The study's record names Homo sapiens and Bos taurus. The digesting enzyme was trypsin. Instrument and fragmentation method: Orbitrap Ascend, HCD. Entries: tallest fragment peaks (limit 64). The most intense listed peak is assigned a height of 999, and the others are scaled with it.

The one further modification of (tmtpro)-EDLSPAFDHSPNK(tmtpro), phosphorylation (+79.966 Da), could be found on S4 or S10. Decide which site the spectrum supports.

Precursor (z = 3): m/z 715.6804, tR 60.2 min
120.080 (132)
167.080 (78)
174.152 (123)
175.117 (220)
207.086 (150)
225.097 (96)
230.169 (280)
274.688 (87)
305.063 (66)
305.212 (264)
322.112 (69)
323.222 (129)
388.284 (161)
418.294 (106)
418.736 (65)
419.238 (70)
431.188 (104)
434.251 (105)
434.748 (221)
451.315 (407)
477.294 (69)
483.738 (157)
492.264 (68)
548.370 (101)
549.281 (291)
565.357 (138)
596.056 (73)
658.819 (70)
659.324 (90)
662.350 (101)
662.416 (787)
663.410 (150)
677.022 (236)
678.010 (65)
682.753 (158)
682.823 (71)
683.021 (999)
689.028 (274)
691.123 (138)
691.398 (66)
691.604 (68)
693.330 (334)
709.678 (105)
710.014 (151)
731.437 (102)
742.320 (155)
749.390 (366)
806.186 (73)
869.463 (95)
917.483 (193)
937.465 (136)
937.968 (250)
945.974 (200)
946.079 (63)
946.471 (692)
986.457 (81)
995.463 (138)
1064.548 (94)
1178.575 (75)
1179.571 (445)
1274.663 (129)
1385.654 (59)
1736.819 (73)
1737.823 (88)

ion(s): b4 at 749.390, b6 at 917.483 and b8 at 1179.571 | fits: S10 | does not fit: S4. S10 is the modified position, so the peptide reads (tmtpro)-EDLSPAFDHS(ph)PNK(tmtpro).

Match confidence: 0.99
Peak assignments:
* 120.08 = immonium F
* 305.06 = int HS(ph)
* 305.21 = cleaved tag
* 431.19 = int PAFD
* 434.25 = b1
* 434.75 = y5-H3PO4²⁺
* 451.32 = y1
* 483.74 = y5²⁺
* 492.26 = y6-H3PO4²⁺
* 549.28 = b2
* 565.36 = y2
* 658.82 = b9²⁺
* 659.32 = b9²⁺+i
* 662.35 = b3
* 662.42 = y3
* 683.02 = precursor-H3PO4³⁺
* 693.33 = b10-H3PO4²⁺
* 709.68 = precursor-H2O³⁺
* 710.01 = precursor-NH3³⁺
* 731.44 = y4-H3PO4
* 742.32 = b10²⁺
* 749.39 = b4
* 917.48 = b6
* 1064.55 = b7
* 1179.57 = b8
* 1385.65 = b10-H3PO4